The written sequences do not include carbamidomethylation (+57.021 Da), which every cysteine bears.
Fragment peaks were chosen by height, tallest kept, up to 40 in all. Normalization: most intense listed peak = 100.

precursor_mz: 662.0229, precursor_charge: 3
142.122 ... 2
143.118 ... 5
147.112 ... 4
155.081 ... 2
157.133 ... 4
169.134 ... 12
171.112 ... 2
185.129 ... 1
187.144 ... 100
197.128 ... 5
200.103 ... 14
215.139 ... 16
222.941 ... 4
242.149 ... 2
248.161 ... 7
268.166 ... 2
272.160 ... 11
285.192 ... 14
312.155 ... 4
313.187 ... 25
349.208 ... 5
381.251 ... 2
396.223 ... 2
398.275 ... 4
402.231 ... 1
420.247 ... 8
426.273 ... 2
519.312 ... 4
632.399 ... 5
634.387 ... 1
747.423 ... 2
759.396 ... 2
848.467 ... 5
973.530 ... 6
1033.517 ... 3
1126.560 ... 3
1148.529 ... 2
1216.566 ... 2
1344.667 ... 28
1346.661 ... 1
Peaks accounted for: 147.112 y1 +K, 248.161 y2 +T, 349.208 y3 +T, 420.247 y4 +A, 519.312 y5 +V, 632.399 y6 +I, 747.423 y7 +D, 848.467 y8 +T, 1148.529 y10 +D[+21.9819]Y, 1344.667 y12 +PV, 215.139 b2 +TL, 272.160 b3 +G, 973.530 b10, 402.231 y4-H2O, 197.128 b2-H2O, 396.223 b5-H2O, 187.144 a2, 143.118 internal-LG-CO, 157.133 internal-AI-CO, 171.112 internal-LG, 185.129 internal-AI, 200.103 internal-GAA, 242.149 internal-LGA, 313.187 internal-LGAA
Assignment: TLGAAIIPVDYTDIVATTK, carrying a sodium ion in place of a proton (+21.982 Da) at an undetermined site
Estimated confidence: 0.90
Protein: NmrA-like domain-containing protein (BJF96_g10301, A0AA44W7I1); Observed mass: 1983.047 Da

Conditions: The sample originates from Verticillium dahliae JR2. Recorded for this sample: strain: JR2; material: mycelium; medium: potato dextrose medium; time: 5 days growth; extract: GFP-Trap pull-down eluate. Proteolytic enzyme: trypsin. Instrument: Q Exactive HF. Where isotope peaks gave a fragment's charge, it was converted to its singly charged m/z.